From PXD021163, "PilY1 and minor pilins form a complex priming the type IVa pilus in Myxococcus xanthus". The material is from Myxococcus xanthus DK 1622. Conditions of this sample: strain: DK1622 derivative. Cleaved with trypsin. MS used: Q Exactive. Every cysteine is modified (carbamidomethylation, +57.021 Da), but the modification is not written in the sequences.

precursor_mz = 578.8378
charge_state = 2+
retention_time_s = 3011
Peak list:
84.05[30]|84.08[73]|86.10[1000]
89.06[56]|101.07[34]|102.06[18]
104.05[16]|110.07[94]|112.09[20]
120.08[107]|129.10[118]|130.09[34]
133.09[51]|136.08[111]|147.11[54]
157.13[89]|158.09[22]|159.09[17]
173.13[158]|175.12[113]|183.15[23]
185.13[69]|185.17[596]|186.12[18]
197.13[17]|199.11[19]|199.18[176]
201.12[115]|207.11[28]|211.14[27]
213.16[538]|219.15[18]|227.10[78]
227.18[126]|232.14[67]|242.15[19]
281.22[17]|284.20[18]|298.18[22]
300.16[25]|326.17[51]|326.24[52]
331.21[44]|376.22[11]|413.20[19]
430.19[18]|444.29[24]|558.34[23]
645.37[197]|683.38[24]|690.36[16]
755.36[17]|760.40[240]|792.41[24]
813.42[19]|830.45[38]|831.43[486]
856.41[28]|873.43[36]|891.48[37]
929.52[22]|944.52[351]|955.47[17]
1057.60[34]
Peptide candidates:
1. VLIAN(deam)SNLVGR - 0.99
Chemical formula: C50H89N15O16 | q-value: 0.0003 | Protein: Urocanate hydratase (hutU, Q1D4A7) | Protein positions: 94-104 | Species: Myxococcus xanthus | Observed mass: 1155.661 Da
What each peak is: Imm-L/I at 86.10; Imm-R-NH3 at 112.09; internal IA-CO at 157.13; y1-NH3 at 158.09; y1 at 175.12; internal IA at 185.13; a2 at 185.17; internal LI-CO at 199.18; b2 at 213.16; internal LI at 227.18; y2 at 232.14; internal IAN(deam) at 300.16; b3 at 326.24; y3 at 331.21; internal N(deam)SNL at 430.19; y4 at 444.29; y5 at 558.34; y6 at 645.37; y7 at 760.40; y8-H2O at 813.42; y8 at 831.43; y9 at 944.52; y10 at 1057.60